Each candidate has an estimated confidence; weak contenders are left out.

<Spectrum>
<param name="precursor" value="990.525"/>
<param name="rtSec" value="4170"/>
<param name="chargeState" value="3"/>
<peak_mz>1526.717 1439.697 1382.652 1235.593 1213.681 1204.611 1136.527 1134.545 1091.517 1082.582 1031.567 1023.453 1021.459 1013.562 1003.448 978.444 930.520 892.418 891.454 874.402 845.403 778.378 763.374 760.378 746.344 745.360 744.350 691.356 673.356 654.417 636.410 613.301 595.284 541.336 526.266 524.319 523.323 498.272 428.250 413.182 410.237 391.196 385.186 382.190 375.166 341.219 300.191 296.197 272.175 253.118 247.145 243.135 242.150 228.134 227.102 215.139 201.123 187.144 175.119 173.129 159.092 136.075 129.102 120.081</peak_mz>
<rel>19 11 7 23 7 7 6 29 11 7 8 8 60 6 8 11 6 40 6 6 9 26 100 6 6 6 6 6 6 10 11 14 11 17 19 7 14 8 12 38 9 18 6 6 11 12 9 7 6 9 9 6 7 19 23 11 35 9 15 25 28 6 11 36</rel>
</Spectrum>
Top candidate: SIVQLLFETSLLVSGFTIEEPAGFSER
ID confidence: confident, 99%
Runners-up: -
Modifications: none | Formula: C136H213N31O43 | Theoretical neutral mass: 2968.5434 Da | Intensity explained: 69% | Cleavages seen: 18 of 26 | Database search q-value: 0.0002 | Residues whose order the peaks leave open: S1-I2, F7-E8, S10-V13, P21-A22, G23-F24, S25-E26
Marked peaks: 120.081 imm. F, 173.129 a2, 175.119 y1, 187.144 TI-CO internal, 201.123 b2, 215.139 TI internal, 227.102 EP internal, 228.134 VQ internal, 242.150 QL internal, 243.135 IE internal, 300.191 b3, 341.219 IVQ internal, 382.190 y7²⁺, 391.196 y3, 410.237 b4-H2O, 428.250 b4, 523.323 b5-H2O, 541.336 b5, 595.284 y5, 636.410 b6-H2O, 654.417 b6, 745.360 y7-H2O, 746.344 y7-NH3, 763.374 y7, 874.402 y8-H2O, 892.418 y8, 930.520 b8, 1003.448 y9-H2O, 1013.562 b9-H2O, 1021.459 y9, 1031.567 b9, 1134.545 y10, 1213.681 b11-H2O, 1235.593 y11, 1382.652 y12, 1439.697 y13, 1526.717 y14

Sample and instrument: Peptides were produced with trypsin as the protease. Data were collected with HCD fragmentation on Q Exactive.